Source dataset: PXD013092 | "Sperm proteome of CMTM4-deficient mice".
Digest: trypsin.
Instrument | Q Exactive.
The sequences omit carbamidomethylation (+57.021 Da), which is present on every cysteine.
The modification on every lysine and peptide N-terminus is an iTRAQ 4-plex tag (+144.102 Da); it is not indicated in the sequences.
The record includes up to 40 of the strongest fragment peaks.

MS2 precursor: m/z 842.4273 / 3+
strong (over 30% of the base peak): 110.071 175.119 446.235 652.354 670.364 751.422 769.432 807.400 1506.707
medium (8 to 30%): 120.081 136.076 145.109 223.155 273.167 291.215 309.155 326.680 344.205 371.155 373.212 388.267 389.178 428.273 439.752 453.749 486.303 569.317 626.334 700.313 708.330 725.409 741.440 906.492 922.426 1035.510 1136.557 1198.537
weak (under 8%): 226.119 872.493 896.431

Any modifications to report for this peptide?
No.

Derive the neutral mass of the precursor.
2524.260 Da, calculated as (m/z − 1.00728) × 3.

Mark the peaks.
175.12 → y1+ +R
446.24 → y4+ +AAE
708.33 → y6+ +FD
807.40 → y7+ +V
922.43 → y8+ +D
1035.51 → y9+ +L
1136.56 → y10+ +T
1506.71 → y14+
273.17 → b1+ +Q
344.21 → b2+ +A
569.32 → b4+ +PQ
670.36 → b5+ +T
769.43 → b6+ +V
906.49 → b7+ +H
453.75 → b7++
652.35 → b5-H2O+
751.42 → b6-H2O+
741.44 → a6+
226.12 → internal-PQ
371.16 → internal-PSGE
110.07 → immonium H
120.08 → immonium F
145.11 → cleaved tag

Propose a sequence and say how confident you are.
QAPQTVHLPSGETLDVFDAAER - confident, 99%

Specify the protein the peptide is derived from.
Cytoplasmic aconitate hydratase (Aco1, P28271), residues 737 to 758.

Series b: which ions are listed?
b1, b2, b4, b5, b6 and b7.

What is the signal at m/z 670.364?
The peak at m/z 670.364 is assigned to b5+, which represents the first 5 residues (QAPQT), charge 1+.